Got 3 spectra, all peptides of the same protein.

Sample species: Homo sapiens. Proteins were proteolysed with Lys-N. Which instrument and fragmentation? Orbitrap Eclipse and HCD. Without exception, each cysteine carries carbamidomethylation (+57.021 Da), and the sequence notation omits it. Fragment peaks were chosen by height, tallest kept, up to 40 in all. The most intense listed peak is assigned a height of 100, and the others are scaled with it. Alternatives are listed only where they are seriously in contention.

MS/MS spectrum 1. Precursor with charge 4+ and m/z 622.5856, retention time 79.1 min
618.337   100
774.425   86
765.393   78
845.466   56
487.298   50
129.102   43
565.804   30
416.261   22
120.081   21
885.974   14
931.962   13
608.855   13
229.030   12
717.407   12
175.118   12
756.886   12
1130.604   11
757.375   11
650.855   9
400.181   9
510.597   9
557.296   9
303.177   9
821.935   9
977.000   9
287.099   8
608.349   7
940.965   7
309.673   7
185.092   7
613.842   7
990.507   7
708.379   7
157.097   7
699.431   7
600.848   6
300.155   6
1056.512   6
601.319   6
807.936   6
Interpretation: KTKVIESTQDLGNDLAGVMALQR
Conf.: 99%
What each peak is:
618.337   100 y5
774.425   86 y7
765.393   78 b14 2+
845.466   56 y8
487.298   50 y4
129.102   43 internal GV-CO
565.804   30 b10 2+
416.261   22 y3
120.081   21 unknown
885.974   14 unknown
931.962   13 unknown
608.855   13 unknown
229.030   12 unknown
717.407   12 y6
175.118   12 y1
756.886   12 b14-NH3 2+
1130.604   11 b10
757.375   11 unknown
650.855   9 b12 2+
400.181   9 internal DLGN
510.597   9 b14 3+
557.296   9 b10-NH3 2+
303.177   9 y2
821.935   9 b15 2+
977.000   9 unknown
287.099   8 internal GND
608.349   7 unknown
940.965   7 unknown
309.673   7 y5 2+
185.092   7 unknown
613.842   7 unknown
990.507   7 unknown
708.379   7 unknown
157.097   7 internal GV
699.431   7 b6
600.848   6 unknown
300.155   6 internal DLA
1056.512   6 unknown
601.319   6 unknown
807.936   6 unknown

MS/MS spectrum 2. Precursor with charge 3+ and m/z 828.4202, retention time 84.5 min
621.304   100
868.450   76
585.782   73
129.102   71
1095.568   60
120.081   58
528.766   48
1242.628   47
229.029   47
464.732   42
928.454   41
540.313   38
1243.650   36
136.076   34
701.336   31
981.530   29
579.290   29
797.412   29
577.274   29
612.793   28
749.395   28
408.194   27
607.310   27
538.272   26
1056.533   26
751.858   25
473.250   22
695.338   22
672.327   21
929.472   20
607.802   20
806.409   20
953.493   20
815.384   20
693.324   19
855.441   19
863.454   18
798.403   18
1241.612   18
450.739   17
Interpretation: KSNAHYNLQNAFNLAEQHLGLT
Conf.: 99%
What each peak is:
621.304   100 b11 2+
868.450   76 y8
585.782   73 b10 2+
129.102   71 unknown
1095.568   60 y10
120.081   58 imm(F)
528.766   48 b9 2+
1242.628   47 y11
229.029   47 unknown
464.732   42 b8 2+
928.454   41 b8
540.313   38 y5
1243.650   36 unknown
136.076   34 imm(Y)
701.336   31 b6
981.530   29 y9
579.290   29 unknown
797.412   29 y7
577.274   29 b10-NH3 2+
612.793   28 b11-NH3 2+
749.395   28 unknown
408.194   27 b7 2+
607.310   27 unknown
538.272   26 b5
1056.533   26 b9
751.858   25 b13 2+
473.250   22 unknown
695.338   22 unknown
672.327   21 unknown
929.472   20 unknown
607.802   20 unknown
806.409   20 unknown
953.493   20 unknown
815.384   20 b7
693.324   19 unknown
855.441   19 unknown
863.454   18 unknown
798.403   18 unknown
1241.612   18 b11
450.739   17 unknown

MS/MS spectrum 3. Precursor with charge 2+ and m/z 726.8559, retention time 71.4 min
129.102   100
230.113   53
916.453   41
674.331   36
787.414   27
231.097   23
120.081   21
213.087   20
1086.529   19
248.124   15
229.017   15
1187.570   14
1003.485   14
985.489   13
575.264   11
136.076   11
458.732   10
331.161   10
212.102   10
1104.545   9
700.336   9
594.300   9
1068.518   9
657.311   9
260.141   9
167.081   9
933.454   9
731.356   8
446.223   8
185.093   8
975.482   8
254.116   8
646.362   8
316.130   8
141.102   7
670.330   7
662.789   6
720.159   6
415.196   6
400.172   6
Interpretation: KMWEVLESTTQT
Conf.: 99%
What each peak is:
129.102   100 unknown
230.113   53 y2-H2O
916.453   41 b7
674.331   36 b5
787.414   27 b6
231.097   23 y2-NH3
120.081   21 unknown
213.087   20 unknown
1086.529   19 b9-H2O
248.124   15 y2
229.017   15 unknown
1187.570   14 b10-H2O
1003.485   14 b8
985.489   13 b8-H2O
575.264   11 b4
136.076   11 unknown
458.732   10 b7 2+
331.161   10 y3-H2O
212.102   10 unknown
1104.545   9 b9
700.336   9 unknown
594.300   9 b10-H2O 2+
1068.518   9 unknown
657.311   9 b5-NH3
260.141   9 b2
167.081   9 unknown
933.454   9 unknown
731.356   8 unknown
446.223   8 b3
185.093   8 unknown
975.482   8 unknown
254.116   8 unknown
646.362   8 unknown
316.130   8 internal WE
141.102   7 unknown
670.330   7 unknown
662.789   6 unknown
720.159   6 unknown
415.196   6 internal WEV
400.172   6 unknown

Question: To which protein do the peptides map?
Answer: Spectrin beta chain, non-erythrocytic 1 (SPTBN1, Q01082).